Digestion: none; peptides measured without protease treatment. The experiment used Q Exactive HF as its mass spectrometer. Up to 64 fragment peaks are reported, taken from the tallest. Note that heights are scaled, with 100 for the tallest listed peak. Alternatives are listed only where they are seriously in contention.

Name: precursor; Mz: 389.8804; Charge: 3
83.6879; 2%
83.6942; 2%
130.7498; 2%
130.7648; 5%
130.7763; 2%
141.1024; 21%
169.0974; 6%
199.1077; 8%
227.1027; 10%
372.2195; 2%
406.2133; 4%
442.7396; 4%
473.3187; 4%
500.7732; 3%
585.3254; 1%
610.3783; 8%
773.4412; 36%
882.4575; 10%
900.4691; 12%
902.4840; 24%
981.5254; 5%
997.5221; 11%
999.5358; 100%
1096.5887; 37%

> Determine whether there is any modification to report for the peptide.
Negative.

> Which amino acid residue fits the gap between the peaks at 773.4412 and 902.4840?
The two peaks differ by 129.0428; this matches glutamate (E), residue mass 129.0426.

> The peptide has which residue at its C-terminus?
That is valine (V).

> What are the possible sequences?
- APPEYHRKAV: near certain

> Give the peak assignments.
141.1024 a2
169.0974 b2
199.1077 internal-PE-CO
227.1027 internal-PE
442.7396 y7-H2O++
473.3187 y4
585.3254 internal-YHRK
610.3783 y5
773.4412 y6
902.4840 y7
981.5254 y8-H2O
999.5358 y8
1096.5887 y9

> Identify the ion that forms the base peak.
The identity of the m/z 999.5358 peak is y8: the last 8 residues (PEYHRKAV), charge 1+.